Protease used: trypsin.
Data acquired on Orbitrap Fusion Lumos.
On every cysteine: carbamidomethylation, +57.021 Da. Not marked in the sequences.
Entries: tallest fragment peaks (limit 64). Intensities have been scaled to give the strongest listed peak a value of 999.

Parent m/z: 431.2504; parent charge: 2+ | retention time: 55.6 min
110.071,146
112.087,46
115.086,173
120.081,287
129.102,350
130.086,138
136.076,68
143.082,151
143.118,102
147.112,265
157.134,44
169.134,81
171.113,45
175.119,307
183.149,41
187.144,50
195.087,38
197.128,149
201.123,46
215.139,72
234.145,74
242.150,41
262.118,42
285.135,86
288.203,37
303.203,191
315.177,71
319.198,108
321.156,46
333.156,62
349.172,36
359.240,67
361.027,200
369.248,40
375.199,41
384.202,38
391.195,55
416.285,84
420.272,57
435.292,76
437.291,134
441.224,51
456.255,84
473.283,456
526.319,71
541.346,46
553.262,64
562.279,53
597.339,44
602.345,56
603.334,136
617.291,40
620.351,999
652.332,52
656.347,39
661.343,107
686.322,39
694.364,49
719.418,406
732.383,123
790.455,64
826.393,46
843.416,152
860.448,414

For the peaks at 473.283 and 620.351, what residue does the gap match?
The gap is 147.068, which matches phenylalanine (F), residue mass 147.068.

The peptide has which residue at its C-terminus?
Arginine, R.

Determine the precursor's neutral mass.
The m/z less the proton mass (1.00728), all multiplied by 2, is 860.486 Da.

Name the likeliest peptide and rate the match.
  AAVFNAIR 99%

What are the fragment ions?
ion	m/z
y1+	175.119
y2+	288.203
y3+	359.240
y4+	473.283
y5+	620.351
y6+	719.418
y7+	790.455
b2+	143.082
b3+	242.150
y4-NH3+	456.255
a2+	115.086
int. AV-CO	143.118
int. AV	171.113
int. FN	262.118
int. FNA	333.156
R-NH3 immonium	112.087
F immonium	120.081

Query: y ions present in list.
y1, y2, y3, y4, y5, y6 and y7.

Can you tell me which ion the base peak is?
The signal at m/z 620.351 is annotated y5+: the last 5 residues (FNAIR), charge 1+.

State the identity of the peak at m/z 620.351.
Identity of m/z 620.351: y5+ - the last 5 residues (FNAIR), charge 1+.